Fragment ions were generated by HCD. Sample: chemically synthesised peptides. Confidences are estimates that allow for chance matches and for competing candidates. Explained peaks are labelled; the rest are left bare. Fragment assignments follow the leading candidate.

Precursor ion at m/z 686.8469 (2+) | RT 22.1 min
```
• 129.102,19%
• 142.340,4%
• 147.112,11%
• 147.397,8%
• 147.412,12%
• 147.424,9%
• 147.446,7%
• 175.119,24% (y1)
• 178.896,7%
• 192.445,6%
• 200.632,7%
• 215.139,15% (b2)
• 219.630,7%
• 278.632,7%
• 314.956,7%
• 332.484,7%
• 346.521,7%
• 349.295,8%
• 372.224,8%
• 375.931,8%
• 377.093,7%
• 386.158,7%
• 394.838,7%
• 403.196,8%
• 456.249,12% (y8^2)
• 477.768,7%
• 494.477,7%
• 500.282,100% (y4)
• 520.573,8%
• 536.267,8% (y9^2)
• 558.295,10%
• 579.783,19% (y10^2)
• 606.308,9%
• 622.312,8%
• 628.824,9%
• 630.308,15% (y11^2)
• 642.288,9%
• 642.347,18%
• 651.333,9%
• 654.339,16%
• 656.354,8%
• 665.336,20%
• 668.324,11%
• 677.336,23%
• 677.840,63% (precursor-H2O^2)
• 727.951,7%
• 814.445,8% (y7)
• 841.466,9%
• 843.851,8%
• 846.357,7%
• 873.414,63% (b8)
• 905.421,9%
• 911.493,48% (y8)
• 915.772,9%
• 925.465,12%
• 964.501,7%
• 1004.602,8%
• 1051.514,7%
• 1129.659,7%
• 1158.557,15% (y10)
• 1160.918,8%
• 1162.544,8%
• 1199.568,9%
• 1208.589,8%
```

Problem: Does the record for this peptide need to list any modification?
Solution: Yes, the following: carbamidomethylation on C4.

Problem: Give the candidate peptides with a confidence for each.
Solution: LTSC[+57.0215]PAKDPLDR (confidence 99%)

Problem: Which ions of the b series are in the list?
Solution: b2 and b8.

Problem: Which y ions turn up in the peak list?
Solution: y1, y4, y7, y8, y9, y10 and y11.